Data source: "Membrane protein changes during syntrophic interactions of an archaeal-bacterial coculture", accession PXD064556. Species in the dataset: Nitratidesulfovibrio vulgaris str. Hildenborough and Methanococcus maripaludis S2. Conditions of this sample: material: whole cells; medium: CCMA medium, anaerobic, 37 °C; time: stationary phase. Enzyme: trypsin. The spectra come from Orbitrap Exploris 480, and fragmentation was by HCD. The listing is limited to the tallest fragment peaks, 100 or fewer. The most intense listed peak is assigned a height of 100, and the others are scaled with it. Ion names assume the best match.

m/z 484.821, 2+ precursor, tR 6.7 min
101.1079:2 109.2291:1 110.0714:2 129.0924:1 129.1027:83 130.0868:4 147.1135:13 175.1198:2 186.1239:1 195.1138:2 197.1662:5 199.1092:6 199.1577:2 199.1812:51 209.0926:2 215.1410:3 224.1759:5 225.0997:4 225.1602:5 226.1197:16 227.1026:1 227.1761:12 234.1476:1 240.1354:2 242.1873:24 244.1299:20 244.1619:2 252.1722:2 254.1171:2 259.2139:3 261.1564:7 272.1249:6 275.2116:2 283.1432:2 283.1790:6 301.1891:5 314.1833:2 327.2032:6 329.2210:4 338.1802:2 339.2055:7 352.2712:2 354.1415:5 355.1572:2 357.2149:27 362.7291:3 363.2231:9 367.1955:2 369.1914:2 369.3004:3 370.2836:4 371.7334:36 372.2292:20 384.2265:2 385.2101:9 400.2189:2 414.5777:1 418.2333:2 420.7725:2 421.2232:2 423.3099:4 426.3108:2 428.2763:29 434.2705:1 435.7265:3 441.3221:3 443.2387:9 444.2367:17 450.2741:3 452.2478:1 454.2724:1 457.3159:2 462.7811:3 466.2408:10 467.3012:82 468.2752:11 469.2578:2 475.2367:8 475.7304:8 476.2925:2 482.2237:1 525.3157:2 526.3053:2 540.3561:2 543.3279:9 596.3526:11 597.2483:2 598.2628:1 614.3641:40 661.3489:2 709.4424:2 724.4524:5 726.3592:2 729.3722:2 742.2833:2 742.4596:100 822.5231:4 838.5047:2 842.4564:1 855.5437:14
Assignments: 147.11 = y1 +K, 275.21 = y2 +K, 543.33 = y5 +NPG, 614.36 = y6 +A, 742.46 = y7 +K, 371.73 = y7^2, 855.54 = y8 +I, 428.28 = y8^2, 227.18 = b2 +II, 426.31 = b4 +KA, 540.36 = b5 +N, 822.52 = b8 +PGK, 129.10 = y1-H2O, 130.09 = y1-NH3, 526.31 = y5-NH3, 363.22 = y7-NH3^2, 339.21 = b7-NH3^2, 199.18 = a2, 283.14 = int. ANP, 283.18 = int. PGK, 314.18 = int. KAN, 101.11 = imm. K
Leading candidate: IIKANPGKK
Confidence: confident, 99%
Molecular formula: C44H81N13O11 | Calculated mass: 967.6179 Da | Matched intensity: 50% | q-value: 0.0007 | From protein: OmpA family protein (DVU_1422, Q72C62) | Location: 277-285 | Neutral mass: 967.627 Da